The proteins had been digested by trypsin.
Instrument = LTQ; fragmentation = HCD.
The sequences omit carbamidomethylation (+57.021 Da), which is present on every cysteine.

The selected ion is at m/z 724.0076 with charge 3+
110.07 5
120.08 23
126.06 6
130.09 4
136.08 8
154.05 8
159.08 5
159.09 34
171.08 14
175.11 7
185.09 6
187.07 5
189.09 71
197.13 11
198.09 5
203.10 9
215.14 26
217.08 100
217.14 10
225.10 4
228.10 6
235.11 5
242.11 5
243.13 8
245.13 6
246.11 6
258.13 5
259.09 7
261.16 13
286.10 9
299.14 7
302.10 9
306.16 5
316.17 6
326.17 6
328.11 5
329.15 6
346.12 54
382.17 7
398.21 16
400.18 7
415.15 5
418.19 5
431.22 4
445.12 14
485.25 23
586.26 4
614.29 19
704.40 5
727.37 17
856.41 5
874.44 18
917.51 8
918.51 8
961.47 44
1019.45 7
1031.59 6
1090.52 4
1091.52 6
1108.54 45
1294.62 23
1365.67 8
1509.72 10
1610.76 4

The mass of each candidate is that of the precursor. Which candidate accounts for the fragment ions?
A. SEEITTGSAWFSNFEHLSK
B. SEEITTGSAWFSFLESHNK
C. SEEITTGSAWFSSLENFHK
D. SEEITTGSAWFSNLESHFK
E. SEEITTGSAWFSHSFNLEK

B, peptide SEEITTGSAWFSFLESHNK.

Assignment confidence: almost certain
Assigned peaks: H immonium = 110.07; F immonium = 120.08; y1-NH3 = 130.09; int. TG = 159.08; W immonium = 159.09; int. TT-CO = 175.11; int. TT-H2O = 185.09; a2 = 189.09; int. IT-H2O = 197.13; int. TT = 203.10; int. IT = 215.14; b2 = 217.08; int. SH = 225.10; int. TGS-H2O = 228.10; int. FS = 235.11; int. EI = 243.13; int. TGS = 246.11; int. AW = 258.13; int. EE = 259.09; y2 = 261.16; y5-NH3++ = 299.14; b3-H2O = 328.11; b3 = 346.12; y3 = 398.21; y4 = 485.25; y5 = 614.29; y6 = 727.37; y15++ = 856.41; y7 = 874.44; y8 = 961.47; y9-H2O = 1090.52; y9-NH3 = 1091.52; y9 = 1108.54; y10 = 1294.62; y11 = 1365.67; y13 = 1509.72; y14 = 1610.76